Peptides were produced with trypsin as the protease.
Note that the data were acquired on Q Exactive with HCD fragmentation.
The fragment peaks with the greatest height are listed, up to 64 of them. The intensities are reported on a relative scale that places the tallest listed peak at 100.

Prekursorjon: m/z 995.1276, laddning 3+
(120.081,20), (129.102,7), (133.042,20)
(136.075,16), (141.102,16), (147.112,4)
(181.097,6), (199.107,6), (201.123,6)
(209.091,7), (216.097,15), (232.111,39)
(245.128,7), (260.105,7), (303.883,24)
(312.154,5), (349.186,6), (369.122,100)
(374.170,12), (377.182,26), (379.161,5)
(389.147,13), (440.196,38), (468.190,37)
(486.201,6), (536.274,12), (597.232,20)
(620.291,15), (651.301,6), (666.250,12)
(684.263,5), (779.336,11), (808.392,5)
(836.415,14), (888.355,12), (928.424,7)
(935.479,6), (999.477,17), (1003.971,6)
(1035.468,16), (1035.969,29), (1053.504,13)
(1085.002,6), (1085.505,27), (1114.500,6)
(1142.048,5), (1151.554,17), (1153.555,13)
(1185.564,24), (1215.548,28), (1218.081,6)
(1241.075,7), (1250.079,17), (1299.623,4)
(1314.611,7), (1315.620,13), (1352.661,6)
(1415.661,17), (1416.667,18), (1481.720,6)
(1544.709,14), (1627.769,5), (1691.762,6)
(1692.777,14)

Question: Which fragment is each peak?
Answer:
147.112: y1 +K
536.274: y4 +LM(ox)E
651.301: y5 +D
836.415: y7 +GK
999.477: y8 +Y
1114.500: y9 +D
1215.548: y10 +T
1314.611: y11 +V
1415.661: y12 +T
1544.709: y13 +Q(deam)
1691.762: y14 +F
1035.468: y17^2 +SQY
1085.002: y18^2 +V
486.201: b4
129.102: y1-H2O
935.479: y8-CH4SO
1151.554: y10-CH4SO
1627.769: y14-CH4SO
1241.075: y21-NH3^2
209.091: b2-H2O
369.122: b3-H2O
468.190: b4-H2O
597.232: b5-H2O
684.263: b6-H2O
199.107: a2
201.123: int(SL)
216.097: int(SQ)
232.111: int(C(cam)V-CO)
260.105: int(C(cam)V)
349.186: int(YGK)
379.161: int(SQY)
389.147: int(C(cam)VE)
120.081: imm(F)
133.042: imm(C(cam))
136.075: imm(Y)
1035.969: y17^2 13C
1416.667: y12 13C

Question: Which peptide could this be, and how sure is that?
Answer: EPC(cam)VESLVSQYFQ(deam)TVTDYGKDLM(ox)EK
Match probability: 95%
Lower-ranked matches: nothing close